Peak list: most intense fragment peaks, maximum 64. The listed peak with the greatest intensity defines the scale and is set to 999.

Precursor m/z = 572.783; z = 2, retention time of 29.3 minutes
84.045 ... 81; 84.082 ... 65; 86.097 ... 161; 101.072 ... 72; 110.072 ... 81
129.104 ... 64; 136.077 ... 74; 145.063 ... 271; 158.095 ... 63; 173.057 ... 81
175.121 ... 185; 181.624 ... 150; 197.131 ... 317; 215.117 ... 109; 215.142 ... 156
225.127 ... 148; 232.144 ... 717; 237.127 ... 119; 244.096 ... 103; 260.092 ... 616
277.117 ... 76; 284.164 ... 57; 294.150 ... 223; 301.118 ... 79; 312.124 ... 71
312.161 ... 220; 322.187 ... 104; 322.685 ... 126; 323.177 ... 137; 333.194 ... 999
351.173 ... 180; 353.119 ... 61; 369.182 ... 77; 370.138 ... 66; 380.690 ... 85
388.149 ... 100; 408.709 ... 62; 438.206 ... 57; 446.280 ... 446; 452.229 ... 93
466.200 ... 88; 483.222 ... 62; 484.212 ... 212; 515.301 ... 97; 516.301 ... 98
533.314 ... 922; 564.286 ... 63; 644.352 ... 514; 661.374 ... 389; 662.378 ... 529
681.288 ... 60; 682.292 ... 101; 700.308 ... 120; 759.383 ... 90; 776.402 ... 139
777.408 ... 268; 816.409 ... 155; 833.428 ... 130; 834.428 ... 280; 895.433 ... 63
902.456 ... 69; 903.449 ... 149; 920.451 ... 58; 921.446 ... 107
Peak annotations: a1 at 84.045, L/I immonium at 86.097, Q immonium at 101.072, SG internal at 145.063, y1-NH3 at 158.095, GD internal at 173.057, y1 at 175.121, a2 at 197.131, y2-NH3 at 215.117, LT internal at 215.142, b2 at 225.127, y2 at 232.144, DQ internal at 244.096, SGD internal at 260.092, a3 at 284.164, b3-H2O at 294.150, GDQ internal at 301.118, b3 at 312.161, y6-H2O++ at 322.187, y3 at 333.194, b4-H2O at 351.173, b4 at 369.182, y4 at 446.280, b5-H2O at 466.200, b5 at 484.212, y5-H2O at 515.301, y5 at 533.314, parent-NH3++ at 564.286, y6-NH3 at 644.352, y6 at 661.374, b7-H2O at 681.288, y7-NH3 at 759.383, y7 at 776.402, y8 at 833.428, b9-H2O at 895.433, y9-H2O at 902.456, y9 at 920.451
Interpretation: E[Dehydrated]LSGDQSLTGR - more likely than not; ELS[Dehydrated]GDQSLTGR - less likely
The doubt is over which residue is modified.

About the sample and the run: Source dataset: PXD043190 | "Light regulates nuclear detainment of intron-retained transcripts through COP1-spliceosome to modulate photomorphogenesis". Sample from Arabidopsis thaliana. Recorded for this sample: genotype: DCS3 overexpression (HA tag); treatment: immunoprecipitation bait DCS3 (HA tag). enzyme=trypsin. Instrument = Orbitrap Fusion; fragmentation = HCD.